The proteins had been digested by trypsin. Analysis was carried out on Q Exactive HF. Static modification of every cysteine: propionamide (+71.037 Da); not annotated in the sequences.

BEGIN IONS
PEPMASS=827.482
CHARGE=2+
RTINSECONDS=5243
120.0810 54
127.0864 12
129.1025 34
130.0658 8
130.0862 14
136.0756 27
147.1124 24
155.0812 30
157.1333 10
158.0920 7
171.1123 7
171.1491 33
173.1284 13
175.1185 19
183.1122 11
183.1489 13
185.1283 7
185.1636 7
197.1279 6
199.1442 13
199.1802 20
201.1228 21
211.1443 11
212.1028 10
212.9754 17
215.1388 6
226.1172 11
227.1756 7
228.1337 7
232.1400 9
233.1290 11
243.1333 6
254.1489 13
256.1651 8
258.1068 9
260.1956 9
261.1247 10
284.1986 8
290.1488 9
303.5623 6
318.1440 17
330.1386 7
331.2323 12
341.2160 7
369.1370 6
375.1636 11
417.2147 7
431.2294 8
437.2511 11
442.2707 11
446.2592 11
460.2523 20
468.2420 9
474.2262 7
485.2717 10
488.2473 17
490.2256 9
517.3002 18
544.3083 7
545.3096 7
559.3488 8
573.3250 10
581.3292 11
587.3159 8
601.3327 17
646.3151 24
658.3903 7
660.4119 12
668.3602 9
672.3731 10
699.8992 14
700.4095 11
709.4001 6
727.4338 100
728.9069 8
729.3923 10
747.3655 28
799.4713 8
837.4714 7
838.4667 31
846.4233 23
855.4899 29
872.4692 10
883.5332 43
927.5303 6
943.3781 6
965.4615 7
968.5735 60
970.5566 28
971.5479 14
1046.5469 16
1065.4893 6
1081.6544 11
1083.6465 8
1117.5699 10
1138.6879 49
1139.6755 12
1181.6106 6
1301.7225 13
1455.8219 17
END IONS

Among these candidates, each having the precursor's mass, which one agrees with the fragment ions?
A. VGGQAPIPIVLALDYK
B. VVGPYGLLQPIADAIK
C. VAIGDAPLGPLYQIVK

Choose B, VVGPYGLLQPIADAIK.

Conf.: 0.99
Peak annotations:
  129.1025 y1-H2O
  130.0862 y1-NH3
  136.0756 immonium Y
  147.1124 y1
  171.1491 a2
  199.1442 b2
  254.1489 int(VGP)
  256.1651 b3
  258.1068 int(ADA)
  260.1956 y2
  284.1986 int(GLL)
  318.1440 int(GPY)
  331.2323 y3
  375.1636 int(GPYG)
  417.2147 int(VGPY)
  431.2294 int(PYGL)
  446.2592 y4
  468.2420 int(PIADA)
  517.3002 y5
  544.3083 int(PYGLL)
  581.3292 int(PIADAI)
  672.3731 int(PYGLLQ)
  699.8992 y13^2
  727.4338 y7
  799.4713 b8
  837.4714 y8-H2O
  838.4667 y8-NH3
  855.4899 y8
  927.5303 b9
  968.5735 y9
  1081.6544 y10
  1138.6879 y11
  1301.7225 y12
  1455.8219 y14